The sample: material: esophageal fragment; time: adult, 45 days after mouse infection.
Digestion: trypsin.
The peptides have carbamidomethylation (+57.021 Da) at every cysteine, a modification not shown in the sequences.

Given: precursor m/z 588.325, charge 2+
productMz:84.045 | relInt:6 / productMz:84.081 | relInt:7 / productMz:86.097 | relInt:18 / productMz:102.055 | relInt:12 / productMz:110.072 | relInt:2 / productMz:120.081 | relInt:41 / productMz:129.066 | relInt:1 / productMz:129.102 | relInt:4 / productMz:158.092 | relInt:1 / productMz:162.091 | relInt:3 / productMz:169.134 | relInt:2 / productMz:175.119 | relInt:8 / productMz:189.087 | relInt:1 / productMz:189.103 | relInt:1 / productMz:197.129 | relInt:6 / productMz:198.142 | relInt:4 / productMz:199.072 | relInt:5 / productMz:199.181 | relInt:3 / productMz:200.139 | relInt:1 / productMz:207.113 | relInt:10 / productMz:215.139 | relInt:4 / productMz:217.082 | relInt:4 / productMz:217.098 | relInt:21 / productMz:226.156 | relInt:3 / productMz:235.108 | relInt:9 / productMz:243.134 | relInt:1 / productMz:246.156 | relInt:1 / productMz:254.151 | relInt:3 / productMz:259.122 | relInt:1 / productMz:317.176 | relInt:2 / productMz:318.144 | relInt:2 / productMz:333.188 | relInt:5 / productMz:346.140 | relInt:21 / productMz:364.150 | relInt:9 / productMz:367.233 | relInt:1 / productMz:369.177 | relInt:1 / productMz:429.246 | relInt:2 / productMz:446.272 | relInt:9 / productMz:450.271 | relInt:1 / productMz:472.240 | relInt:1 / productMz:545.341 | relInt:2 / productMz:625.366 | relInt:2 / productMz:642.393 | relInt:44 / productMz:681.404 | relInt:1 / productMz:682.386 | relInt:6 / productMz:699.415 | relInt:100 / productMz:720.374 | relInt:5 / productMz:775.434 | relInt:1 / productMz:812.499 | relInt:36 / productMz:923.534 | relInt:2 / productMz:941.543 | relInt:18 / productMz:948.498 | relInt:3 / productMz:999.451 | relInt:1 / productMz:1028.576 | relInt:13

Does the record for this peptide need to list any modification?
None to report.

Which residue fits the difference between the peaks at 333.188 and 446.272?
The match is leucine or isoleucine (L/I): gap 113.084, residue mass 113.084.

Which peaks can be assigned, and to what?
175.119 = y1 +R, 246.156 = y2 +A, 333.188 = y3 +S, 446.272 = y4 +L, 545.341 = y5 +V, 642.393 = y6 +P, 699.415 = y7 +G, 812.499 = y8 +I, 941.543 = y9 +E, 1028.576 = y10 +S, 235.108 = b2 +FS, 364.150 = b3 +E, 158.092 = y1-NH3, 429.246 = y4-NH3, 625.366 = y6-NH3, 681.404 = y7-H2O, 682.386 = y7-NH3, 923.534 = y9-H2O, 217.098 = b2-H2O, 346.140 = b3-H2O, 207.113 = a2, 169.134 = internal-PV-CO, 189.087 = internal-SE-CO, 197.129 = internal-PV, 199.072 = internal-SE-H2O, 215.139 = internal-EI-CO, 217.082 = internal-SE, 243.134 = internal-EI, 254.151 = internal-GPV, 367.233 = internal-IGPV, 84.045 = imm. E-H2O, 86.097 = imm. L/I, 102.055 = imm. E, 120.081 = imm. F

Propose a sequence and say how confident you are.
FSEIGPVLSAR - 0.99

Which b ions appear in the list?
b2 and b3.

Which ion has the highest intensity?
m/z 699.415, ion y7, the last 7 residues (GPVLSAR), charge 1+.

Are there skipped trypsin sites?
Count: 0.

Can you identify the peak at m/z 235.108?
m/z 235.108, ion b2, the first 2 residues (FS), charge 1+.